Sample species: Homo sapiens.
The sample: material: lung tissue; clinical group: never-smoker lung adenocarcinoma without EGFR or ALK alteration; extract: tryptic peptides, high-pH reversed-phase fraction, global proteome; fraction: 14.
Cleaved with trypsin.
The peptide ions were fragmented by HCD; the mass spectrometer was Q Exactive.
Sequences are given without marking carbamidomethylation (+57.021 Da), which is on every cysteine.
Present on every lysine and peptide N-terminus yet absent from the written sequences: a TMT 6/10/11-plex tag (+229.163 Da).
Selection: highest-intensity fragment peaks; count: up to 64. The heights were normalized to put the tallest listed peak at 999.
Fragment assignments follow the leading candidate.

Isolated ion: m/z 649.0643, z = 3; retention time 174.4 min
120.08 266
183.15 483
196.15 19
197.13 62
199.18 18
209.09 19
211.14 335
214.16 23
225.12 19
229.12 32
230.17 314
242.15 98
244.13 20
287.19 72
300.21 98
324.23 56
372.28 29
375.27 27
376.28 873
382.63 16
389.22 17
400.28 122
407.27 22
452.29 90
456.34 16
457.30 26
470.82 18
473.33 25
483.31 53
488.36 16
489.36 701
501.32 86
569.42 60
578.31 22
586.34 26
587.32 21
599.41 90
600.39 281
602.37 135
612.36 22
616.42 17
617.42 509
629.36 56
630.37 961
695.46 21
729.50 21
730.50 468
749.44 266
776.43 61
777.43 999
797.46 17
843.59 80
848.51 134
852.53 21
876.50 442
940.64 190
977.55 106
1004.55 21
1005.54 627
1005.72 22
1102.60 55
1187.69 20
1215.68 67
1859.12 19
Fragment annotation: 777.43 b(5) | 630.37 b(4) | 376.28 y(1) | 489.36 y(2) | 1005.54 b(7) | 617.42 y(3) | 183.15 int. PI-CO | 730.50 y(4) | 876.50 b(6) | 211.14 int. PI | 230.17 intact tag | 600.39 y(3)-NH3 | 749.44 a(5) | 120.08 immonium F | 940.64 y(6) | 602.37 a(4) | 848.51 a(6) | 400.28 b(2) | 977.55 a(7) | 242.15 int. IQ | 599.41 y(3)-H2O | 452.29 int. PIIQ | 501.32 b(3) | 843.59 y(5) | 287.19 b(1) | 1215.68 b(9) | 324.23 int. PII | 1102.60 b(8) | 483.31 b(3)-H2O | 229.12 int. VE | 372.28 a(2) | 473.33 a(3) | 214.16 int. IQ-CO | 612.36 b(4)-H2O | 1187.69 a(9) | 470.82 y(6)++
Peptide: GLTEFVEPIIQIK (high)
Calculated mass: 1944.1701 Da; Precursor error: +0.5 ppm; Intensity explained: 92%; Bonds covered: 12 of 12; From protein: Multimerin-1 (MMRN1, Q13201); Protein's organism: Homo sapiens; Order not fixed by the main ion series: none